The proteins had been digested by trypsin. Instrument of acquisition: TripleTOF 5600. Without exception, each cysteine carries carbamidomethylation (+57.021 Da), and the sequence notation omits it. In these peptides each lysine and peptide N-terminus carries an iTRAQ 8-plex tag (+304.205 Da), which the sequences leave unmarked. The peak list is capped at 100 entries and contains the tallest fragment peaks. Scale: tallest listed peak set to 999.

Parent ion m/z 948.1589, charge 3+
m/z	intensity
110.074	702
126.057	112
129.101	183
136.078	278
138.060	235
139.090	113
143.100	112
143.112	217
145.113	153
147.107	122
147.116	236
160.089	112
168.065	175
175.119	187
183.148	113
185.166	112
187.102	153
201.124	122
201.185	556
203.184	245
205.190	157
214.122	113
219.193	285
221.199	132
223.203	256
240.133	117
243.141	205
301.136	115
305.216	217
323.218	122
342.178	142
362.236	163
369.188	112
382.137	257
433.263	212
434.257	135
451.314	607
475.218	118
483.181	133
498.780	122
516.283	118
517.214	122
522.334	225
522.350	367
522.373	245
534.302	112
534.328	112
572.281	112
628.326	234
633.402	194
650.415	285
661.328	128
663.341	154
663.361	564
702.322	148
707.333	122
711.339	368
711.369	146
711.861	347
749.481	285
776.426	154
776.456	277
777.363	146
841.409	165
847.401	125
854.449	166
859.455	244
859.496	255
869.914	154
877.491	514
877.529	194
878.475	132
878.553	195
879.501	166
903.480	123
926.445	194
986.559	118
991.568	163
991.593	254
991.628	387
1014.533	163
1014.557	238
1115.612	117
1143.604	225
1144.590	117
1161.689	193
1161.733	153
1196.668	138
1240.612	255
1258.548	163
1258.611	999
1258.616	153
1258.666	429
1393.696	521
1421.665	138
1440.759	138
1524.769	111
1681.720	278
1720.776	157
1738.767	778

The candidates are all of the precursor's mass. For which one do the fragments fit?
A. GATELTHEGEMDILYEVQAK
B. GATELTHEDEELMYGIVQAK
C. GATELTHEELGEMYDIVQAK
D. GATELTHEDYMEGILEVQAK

Best fit: D
Matches among the b and y ions: 12 for A, 13 for B, 12 for C and 20 for D.

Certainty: confident
Peak annotations:
451.314  y1 +K
522.350  y2 +A
650.415  y3 +Q
749.481  y4 +V
991.593  y6 +LE
1161.733  y8 +GI
362.236  b1 +G
433.263  b2 +A
534.328  b3 +T
663.361  b4 +E
776.456  b5 +L
877.491  b6 +T
1014.557  b7 +H
1143.604  b8 +E
1258.616  b9 +D
1421.665  b10 +Y
711.339  b10²⁺
1738.767  b13 +MEG
869.914  b13²⁺
926.445  b14²⁺ +I
859.496  b6-H2O
498.780  b7-H2O²⁺
1240.612  b9-H2O
1720.776  b13-H2O
986.559  a7
1393.696  a10
382.137  HED internal
483.181  THED internal
110.074  imm(H)
136.078  imm(Y)